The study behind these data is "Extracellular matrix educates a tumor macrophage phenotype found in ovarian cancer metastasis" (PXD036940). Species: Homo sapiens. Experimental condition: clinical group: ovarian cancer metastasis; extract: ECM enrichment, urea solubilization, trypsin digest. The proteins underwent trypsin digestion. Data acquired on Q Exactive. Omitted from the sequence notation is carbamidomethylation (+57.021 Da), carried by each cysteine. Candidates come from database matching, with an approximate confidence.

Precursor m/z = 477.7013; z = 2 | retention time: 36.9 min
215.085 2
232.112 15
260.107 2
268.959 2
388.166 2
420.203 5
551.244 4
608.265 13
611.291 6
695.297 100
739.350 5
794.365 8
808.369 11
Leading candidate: CVSGMGMGR
Reliability: confident, 99%
Chemical formula: C35H63N13O12S3
Precursor mass error: -0.1 ppm
Explained intensity: 84%
Bond coverage: 5 of 8
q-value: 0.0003
Protein: Fibrillin-1 (FBN1, P35555)
Residues: 2686-2694
Peptide ends: one end was not made by the enzyme
Fragment matches: a2 at 232.11, b2 at 260.11, y4 at 420.20, y5 at 551.24, y6 at 608.27, y7 at 695.30, y8 at 794.37